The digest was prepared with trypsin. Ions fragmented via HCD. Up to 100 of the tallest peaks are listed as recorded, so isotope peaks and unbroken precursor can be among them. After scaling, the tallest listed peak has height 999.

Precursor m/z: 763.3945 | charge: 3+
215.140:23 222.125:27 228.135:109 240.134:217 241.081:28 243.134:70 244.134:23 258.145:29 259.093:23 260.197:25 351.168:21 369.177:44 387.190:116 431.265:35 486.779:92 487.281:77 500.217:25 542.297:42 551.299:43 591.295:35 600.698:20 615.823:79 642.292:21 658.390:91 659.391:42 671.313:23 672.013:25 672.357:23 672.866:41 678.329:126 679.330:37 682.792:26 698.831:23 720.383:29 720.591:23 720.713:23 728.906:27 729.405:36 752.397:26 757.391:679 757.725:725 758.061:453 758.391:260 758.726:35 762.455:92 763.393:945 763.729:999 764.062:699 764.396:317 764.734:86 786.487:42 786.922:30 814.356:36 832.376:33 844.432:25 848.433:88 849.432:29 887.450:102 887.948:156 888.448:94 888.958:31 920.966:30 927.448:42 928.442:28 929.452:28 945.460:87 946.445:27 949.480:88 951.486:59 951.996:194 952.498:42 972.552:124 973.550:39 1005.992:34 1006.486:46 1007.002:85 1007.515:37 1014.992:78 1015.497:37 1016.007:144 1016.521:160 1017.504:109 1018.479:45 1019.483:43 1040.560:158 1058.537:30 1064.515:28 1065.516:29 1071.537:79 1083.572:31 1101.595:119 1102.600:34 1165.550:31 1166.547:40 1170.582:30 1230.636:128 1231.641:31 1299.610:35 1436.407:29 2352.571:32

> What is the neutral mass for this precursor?
Result 2287.162 Da; calc: (m/z − 1.00728) × 3.

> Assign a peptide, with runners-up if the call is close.
EKEKSDDILEEGEKNLGNIK (99%)

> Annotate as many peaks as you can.
215.14 is int(LE-CO); 228.14 is int(NL); 240.13 is b2-H2O; 241.08 is int(EE-H2O); 243.13 is int(LE); 244.13 is int(LE) isotope; 258.15 is b2; 259.09 is int(EE); 260.20 is y2; 369.18 is b3-H2O; 387.19 is b3; 431.27 is y4; 486.78 is y9 2+; 487.28 is y9 2+ isotope; 542.30 is y10-H2O 2+; 551.30 is y10 2+; 615.82 is y11 2+; 658.39 is y6; 659.39 is y6 isotope; 672.36 is y12 2+; 678.33 is b12-H2O 2+; 720.38 is y13-NH3 2+; 728.91 is y13 2+; 729.41 is y13 2+ isotope; 757.39 is precursor-H2O 3+; 757.73 is precursor-H2O 3+ isotope; 758.06 is precursor-H2O 3+ 2nd isotope; 758.39 is precursor-H2O 3+ 3rd isotope; 763.39 is precursor 3+; 763.73 is precursor 3+ isotope; 764.06 is precursor 3+ 2nd isotope; 764.40 is precursor 3+ 3rd isotope; 786.49 is y7; 814.36 is b7-H2O; 832.38 is b7; 887.45 is y16 2+; 887.95 is y16 2+ isotope; 888.45 is y16 2+ 2nd isotope; 927.45 is b8-H2O; 929.45 is b16 2+; 945.46 is b8; 951.49 is y17 2+; 972.55 is y9; 973.55 is y9 isotope; 1005.99 is b18-H2O 2+; 1006.49 is b18-H2O 2+ isotope; 1007.00 is y18-H2O 2+; 1014.99 is b18 2+; 1015.50 is b18 2+ isotope; 1016.01 is y18 2+; 1058.54 is b9; 1071.54 is b19 2+; 1083.57 is y10-H2O; 1101.60 is y10; 1102.60 is y10 isotope; 1230.64 is y11; 1231.64 is y11 isotope; 1299.61 is b11-NH3